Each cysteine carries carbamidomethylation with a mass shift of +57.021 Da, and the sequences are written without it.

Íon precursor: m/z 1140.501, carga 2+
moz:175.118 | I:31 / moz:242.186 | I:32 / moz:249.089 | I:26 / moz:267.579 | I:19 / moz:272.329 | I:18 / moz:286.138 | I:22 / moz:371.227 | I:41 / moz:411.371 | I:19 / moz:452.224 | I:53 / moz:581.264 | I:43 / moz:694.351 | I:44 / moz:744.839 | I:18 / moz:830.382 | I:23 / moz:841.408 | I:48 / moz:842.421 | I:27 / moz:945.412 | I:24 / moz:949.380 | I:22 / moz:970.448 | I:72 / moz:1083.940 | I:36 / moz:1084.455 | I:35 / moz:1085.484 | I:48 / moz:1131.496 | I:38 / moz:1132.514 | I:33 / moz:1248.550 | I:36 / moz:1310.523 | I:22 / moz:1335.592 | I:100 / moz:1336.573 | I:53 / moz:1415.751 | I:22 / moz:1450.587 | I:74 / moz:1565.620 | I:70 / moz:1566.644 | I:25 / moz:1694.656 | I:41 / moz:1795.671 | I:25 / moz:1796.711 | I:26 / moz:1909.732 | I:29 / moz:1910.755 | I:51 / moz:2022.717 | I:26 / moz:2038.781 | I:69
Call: IKENTEDDSYDEFLENYR, probability 0.99
Source protein: Chaperone protein HtpG (htpG, A0ABN3ZK14)
Residues whose order the peaks leave open: N4-T5, N16-Y17
Explained peaks: 175.118 -> y1, 452.224 -> y3, 581.264 -> y4, 694.351 -> y5, 841.408 -> y6, 970.448 -> y7, 1085.484 -> y8, 1248.550 -> y9, 1335.592 -> y10, 1450.587 -> y11, 1565.620 -> y12, 1694.656 -> y13, 1909.732 -> y15, 2038.781 -> y16, 1083.940 -> y17(2+), 242.186 -> b2, 371.227 -> b3, 830.382 -> b7, 945.412 -> b8, 1310.523 -> b11, 1131.496 -> p-H2O(2+)

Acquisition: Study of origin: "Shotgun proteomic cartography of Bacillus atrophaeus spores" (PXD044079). Sample species: Bacillus atrophaeus ATCC 9372. Conditions of this sample: strain: ATCC 9372; material: spores; extract: SDS-PAGE single band, trypsin digest. The peptides result from digestion with trypsin. Acquired on Q Exactive HF.